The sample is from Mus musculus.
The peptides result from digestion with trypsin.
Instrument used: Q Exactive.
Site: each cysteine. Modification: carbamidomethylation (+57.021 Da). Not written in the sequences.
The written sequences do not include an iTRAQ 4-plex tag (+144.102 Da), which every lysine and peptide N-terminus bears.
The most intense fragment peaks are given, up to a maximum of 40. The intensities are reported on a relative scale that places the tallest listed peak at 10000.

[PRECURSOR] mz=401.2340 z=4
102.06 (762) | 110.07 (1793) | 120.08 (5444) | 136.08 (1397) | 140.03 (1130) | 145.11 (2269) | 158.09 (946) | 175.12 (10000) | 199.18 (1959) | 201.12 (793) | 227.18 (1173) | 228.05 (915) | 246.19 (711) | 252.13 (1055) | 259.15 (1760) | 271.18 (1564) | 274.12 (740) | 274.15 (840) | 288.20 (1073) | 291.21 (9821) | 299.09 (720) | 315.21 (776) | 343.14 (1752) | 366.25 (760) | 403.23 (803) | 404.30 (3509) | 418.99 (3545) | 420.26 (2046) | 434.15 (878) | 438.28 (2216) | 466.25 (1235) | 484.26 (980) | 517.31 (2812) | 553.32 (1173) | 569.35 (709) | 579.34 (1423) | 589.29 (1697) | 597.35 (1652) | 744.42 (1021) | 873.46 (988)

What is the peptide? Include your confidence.
HTTIFEVLPEK - almost certain, 99%

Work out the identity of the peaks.
mz,ion
102.06,E immonium
110.07,H immonium
120.08,F immonium
145.11,tag ion
291.21,y1
403.23,y2-NH3
420.26,y2
466.25,b3-H2O
484.26,b3
517.31,y3
569.35,a4
579.34,b4-H2O
597.35,b4
744.42,b5
873.46,b6

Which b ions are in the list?
b3, b4, b5 and b6.

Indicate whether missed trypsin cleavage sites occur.
None present.